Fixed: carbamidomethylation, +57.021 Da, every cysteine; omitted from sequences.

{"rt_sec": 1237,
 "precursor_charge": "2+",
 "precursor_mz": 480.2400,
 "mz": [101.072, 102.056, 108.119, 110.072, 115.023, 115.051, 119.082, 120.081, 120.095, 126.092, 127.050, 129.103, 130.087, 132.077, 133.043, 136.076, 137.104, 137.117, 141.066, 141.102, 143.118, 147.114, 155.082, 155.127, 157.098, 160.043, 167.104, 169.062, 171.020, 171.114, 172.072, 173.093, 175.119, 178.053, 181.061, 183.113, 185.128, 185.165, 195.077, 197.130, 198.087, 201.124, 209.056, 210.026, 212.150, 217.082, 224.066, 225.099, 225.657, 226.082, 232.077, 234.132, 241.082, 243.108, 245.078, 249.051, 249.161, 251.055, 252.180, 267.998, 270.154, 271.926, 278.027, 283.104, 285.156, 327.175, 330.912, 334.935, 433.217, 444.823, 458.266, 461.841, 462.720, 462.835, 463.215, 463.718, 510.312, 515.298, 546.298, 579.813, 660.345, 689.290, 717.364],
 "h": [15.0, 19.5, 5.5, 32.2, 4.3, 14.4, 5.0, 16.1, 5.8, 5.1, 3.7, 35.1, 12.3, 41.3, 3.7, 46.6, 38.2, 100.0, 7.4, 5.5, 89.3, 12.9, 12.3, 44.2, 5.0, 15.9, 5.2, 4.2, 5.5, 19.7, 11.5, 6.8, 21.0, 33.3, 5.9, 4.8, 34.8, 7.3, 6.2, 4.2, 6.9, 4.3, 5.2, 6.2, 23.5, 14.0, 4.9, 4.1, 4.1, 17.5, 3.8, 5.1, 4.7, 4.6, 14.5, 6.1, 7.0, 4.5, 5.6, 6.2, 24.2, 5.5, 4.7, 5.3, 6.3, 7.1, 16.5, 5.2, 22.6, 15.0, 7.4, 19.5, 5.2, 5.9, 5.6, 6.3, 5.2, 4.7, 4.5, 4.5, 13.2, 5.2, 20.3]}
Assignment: NQGNLYDK[Label:13C(6)15N(2)]
Conf.: almost certain
Alternative assignments: none found
Mods: a heavy SILAC label on K8; Molecular formula: C34[13C]6H62N10[15N]2O15; Calculated monoisotopic mass: 958.4600 Da; Cleavages seen: 6 of 7; From protein: Dolichyl-diphosphooligosaccharide--protein glycosyltransferase subunit STT3B (STT3B, Q8TCJ2); Position in protein: 506-513; Stretches of unproven order: N1-Q2
Fragment matches:
y_1: 155.127
y_2: 270.154
y_3: 433.217
y_4: 546.298
y_5: 660.345
y_6: 717.364
b_2: 243.108
y_1-H2O: 137.117
b_2-H2O: 225.099
b_2-NH3: 226.082
b_3-NH3: 283.104
Imm-Q: 101.072
Imm-Y: 136.076

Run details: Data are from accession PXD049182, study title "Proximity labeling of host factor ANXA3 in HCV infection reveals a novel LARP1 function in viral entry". Proteolysis was carried out with trypsin. Mass spectrometer: Q Exactive. Fragmentation method: HCD.